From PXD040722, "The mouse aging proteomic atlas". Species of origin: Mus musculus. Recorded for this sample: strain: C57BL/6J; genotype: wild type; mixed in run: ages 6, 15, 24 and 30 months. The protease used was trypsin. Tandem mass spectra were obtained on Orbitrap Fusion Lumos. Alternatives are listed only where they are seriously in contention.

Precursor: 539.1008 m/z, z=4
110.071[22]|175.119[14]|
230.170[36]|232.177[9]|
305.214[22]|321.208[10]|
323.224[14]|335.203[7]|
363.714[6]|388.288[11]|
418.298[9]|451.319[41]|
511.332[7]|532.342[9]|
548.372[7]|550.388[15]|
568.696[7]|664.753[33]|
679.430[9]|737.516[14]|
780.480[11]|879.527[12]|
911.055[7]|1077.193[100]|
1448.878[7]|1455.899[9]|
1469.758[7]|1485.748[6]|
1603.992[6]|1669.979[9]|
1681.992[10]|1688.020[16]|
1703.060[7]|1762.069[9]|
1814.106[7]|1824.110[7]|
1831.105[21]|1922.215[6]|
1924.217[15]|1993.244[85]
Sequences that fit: {"(+304.21)-K(+304.21)K(+304.21)GFTEVK(+304.21)": "99%"}
Chemical formula: C75[13C]28H173N15[15N]8O24 | Precursor mass error: +0.7 ppm | Cleavages seen: 5 of 7 | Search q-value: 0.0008 | Residues whose order the peaks leave open: K2-F4
Identified fragments: 305.214 -> tag ion; 451.319 -> y1; 550.388 -> y2; 679.430 -> y3; 737.516 -> b1; 780.480 -> y4; 1077.193 -> precursor++; 1603.992 -> b6; 1703.060 -> b7